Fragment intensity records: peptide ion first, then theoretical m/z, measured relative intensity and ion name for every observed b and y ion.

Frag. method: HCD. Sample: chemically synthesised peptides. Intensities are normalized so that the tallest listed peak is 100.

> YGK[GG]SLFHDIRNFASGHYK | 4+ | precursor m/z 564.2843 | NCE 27
147.113,18 (y1)
221.092,11 (b2)
310.176,22 (y2)
463.230,12 (b3)
474.240,7 (b7++)
482.241,20 (y12+++)
482.581,25 (b11+++)
531.264,12 (y13+++)
531.604,16 (b12+++)
531.754,16 (b8++)
540.273,4 (y9++)
555.283,9 (b13+++)
568.958,4 (y14+++)
588.296,4 (b9++)
591.289,11 (y5)
596.815,68 (y10++)
597.969,30 (y15+++)
603.301,4 (b15+++)
648.987,19 (b16+++)
654.328,51 (y11++)
663.346,11 (b5)
678.682,63 (y16+++)
697.689,100 (y17+++)
703.341,7 (b17+++)
722.858,43 (y12++)
723.368,30 (b11++)
796.392,20 (y13++)
796.902,22 (b12++)
809.394,5 (y7)
810.414,11 (b6)
852.934,5 (y14++)
896.450,25 (y15++)
904.447,15 (b15++)
972.977,5 (b16++)
1062.500,5 (b8)

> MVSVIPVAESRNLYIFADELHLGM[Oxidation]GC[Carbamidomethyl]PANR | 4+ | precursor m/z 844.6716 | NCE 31
175.119,12 (y1)
231.116,56 (b2)
289.162,5 (y2)
318.148,33 (b3)
417.217,25 (b4)
457.252,20 (y4)
530.301,6 (b5)
564.755,27 (y10++)
617.282,6 (y5)
621.298,9 (y11++)
674.304,19 (y6)
685.819,11 (y12++)
778.851,5 (y14++)
821.339,8 (y7)
852.385,6 (y15++)
860.409,8 (y22+++)
878.361,58 (y8)
884.088,6 (y23+++)
908.927,5 (y16++)
917.111,5 (y24+++)
949.462,100 (y25+++)
987.157,17 (y26+++)
991.445,38 (y9)
1049.190,38 (y28+++)
1128.504,19 (y10)
1241.588,6 (y11)
1423.689,12 (y25++)

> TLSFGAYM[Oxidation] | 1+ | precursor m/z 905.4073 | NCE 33
166.053,63 (y1)
215.139,13 (b2)
302.171,12 (b3)
329.117,100 (y2)
400.154,12 (y3)
457.175,14 (y4)
506.261,3 (b5)
577.298,5 (b6)
604.244,7 (y5)
691.276,5 (y6)

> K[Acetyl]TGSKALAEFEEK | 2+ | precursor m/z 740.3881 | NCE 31
147.113,57 (y1)
272.160,49 (b2)
276.155,73 (y2)
329.182,18 (b3)
405.198,20 (y3)
416.214,25 (b4)
464.759,16 (b9++)
532.785,3 (y9++)
538.293,18 (b10++)
544.309,17 (b5)
552.266,64 (y4)
602.814,14 (b11++)
604.812,29 (y11++)
615.346,29 (b6)
655.335,61 (y12++)
667.335,5 (b12++)
681.309,26 (y5)
728.430,34 (b7)
752.346,48 (y6)
799.467,27 (b8)
865.430,53 (y7)
928.510,59 (b9)
936.467,89 (y8)
1064.562,40 (y9)
1075.578,27 (b10)
1151.594,22 (y10)
1204.621,50 (b11)
1208.616,100 (y11)
1309.663,36 (y12)
1333.663,31 (b12)

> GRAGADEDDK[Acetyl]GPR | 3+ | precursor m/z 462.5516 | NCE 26
175.119,9 (y1)
214.130,4 (b2)
250.153,8 (y4++)
264.630,2 (b6++)
272.172,25 (y2)
285.167,2 (b3)
307.666,6 (y5++)
329.151,6 (b7++)
329.193,100 (y3)
342.188,3 (b4)
365.180,3 (y6++)
386.665,4 (b8++)
413.226,23 (b5)
444.178,2 (b9++)
499.299,31 (y4)
528.253,51 (b6)
614.326,25 (y5)
657.295,18 (b7)
729.353,21 (y6)
772.322,9 (b8)
858.395,2 (y7)
887.349,14 (b9)

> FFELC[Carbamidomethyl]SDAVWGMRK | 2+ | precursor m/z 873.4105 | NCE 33
147.113,7 (y1)
295.144,100 (b2)
303.214,6 (y2)
424.187,73 (b3)
434.254,5 (y3)
491.276,38 (y4)
537.271,8 (b4)
605.279,13 (y10++)
661.821,11 (y11++)
677.355,54 (y5)
726.342,9 (y12++)
776.424,29 (y6)
799.876,4 (y13++)
847.461,50 (y7)
962.488,27 (y8)
1049.520,70 (y9)
1209.550,85 (y10)
1322.634,45 (y11)
1451.677,31 (y12)

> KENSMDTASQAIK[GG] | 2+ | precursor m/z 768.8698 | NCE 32
258.145,3 (b2)
261.156,100 (y1)
372.188,3 (b3)
374.240,41 (y2)
439.190,3 (b8++)
445.277,11 (y3)
459.220,2 (b4)
482.706,2 (b9++)
546.735,3 (b10++)
582.253,5 (b11++)
590.260,5 (b5)
660.367,4 (y5)
705.287,13 (b6)
806.335,6 (b7)
832.452,2 (y7)
877.372,13 (b8)
964.404,7 (b9)
1092.463,13 (b10)
1163.500,36 (b11)
1165.552,2 (y10)
1276.584,19 (b12)
1279.595,1 (y11)

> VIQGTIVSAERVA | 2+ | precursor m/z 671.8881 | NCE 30
189.123,2 (y2)
213.160,38 (b2)
341.218,26 (b3)
345.224,9 (y3)
366.206,1 (y7++)
398.240,6 (b4)
474.267,11 (y4)
499.287,13 (b5)
545.304,23 (y5)
565.812,15 (y11++)
577.830,3 (b11++)
612.372,6 (b6)
622.354,3 (y12++)
627.364,2 (b12++)
632.336,95 (y6)
731.405,100 (y7)
844.489,48 (y8)
945.536,24 (y9)
1002.558,97 (y10)
1130.616,58 (y11)
1154.653,2 (b11)

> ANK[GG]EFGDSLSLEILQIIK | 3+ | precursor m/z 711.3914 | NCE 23
147.113,57 (y1)
260.197,46 (y2)
373.281,29 (y3)
485.321,17 (y8++)
501.340,48 (y4)
528.837,13 (y9++)
538.754,17 (b9++)
557.268,14 (b4)
582.270,25 (b10++)
614.424,66 (y5)
703.333,82 (b12++)
704.336,17 (b5)
727.508,61 (y6)
759.875,47 (b13++)
816.417,35 (b14++)
856.550,100 (y7)
880.447,36 (b15++)
936.989,47 (b16++)
969.634,31 (y8)
993.531,36 (b17++)
1056.666,44 (y9)
1076.501,19 (b9)

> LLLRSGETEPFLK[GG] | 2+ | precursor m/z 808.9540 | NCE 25
227.175,4 (b2)
261.156,82 (y1)
374.240,45 (y2)
496.361,4 (b4)
500.277,4 (b9++)
521.308,2 (y3)
548.803,8 (b10++)
618.361,82 (y4)
622.338,5 (b11++)
678.880,5 (b12++)
695.870,6 (y11++)
747.404,5 (y5)
769.457,9 (b7)
848.451,4 (y6)
870.504,10 (b8)
999.547,100 (b9)
1096.600,4 (b10)
1121.547,4 (y9)
1243.668,49 (b11)
1277.648,2 (y10)
1356.752,71 (b12)
1390.733,3 (y11)

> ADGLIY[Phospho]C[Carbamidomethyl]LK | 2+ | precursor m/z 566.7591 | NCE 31
147.113,6 (y1)
187.071,17 (b2)
244.093,30 (b3)
260.197,3 (y2)
357.177,10 (b4)
388.674,13 (y5++)
420.228,11 (y3)
445.216,7 (y6++)
473.727,1 (y7++)
663.257,76 (y4)
776.341,100 (y5)
889.425,7 (y6)
946.447,26 (y7)
1061.474,4 (y8)